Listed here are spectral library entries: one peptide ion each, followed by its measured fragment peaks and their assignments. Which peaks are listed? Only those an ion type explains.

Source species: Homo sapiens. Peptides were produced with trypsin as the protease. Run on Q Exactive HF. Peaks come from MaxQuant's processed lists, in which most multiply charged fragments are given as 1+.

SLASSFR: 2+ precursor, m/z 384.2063
158.092: 5 y1-NH3
159.076: 1 internal AS
173.128: 100 a2
175.119: 17 y1
183.112: 2 b2-H2O
201.123: 17 b2
207.113: 4 internal SF-CO
235.108: 3 internal SF
305.161: 6 y2-NH3
322.188: 3 y2
392.190: 4 y3-NH3
409.220: 4 y3
496.251: 23 y4
549.278: 7 y5-H2O
567.287: 85 y5
Estimated confidence: near certain, 99%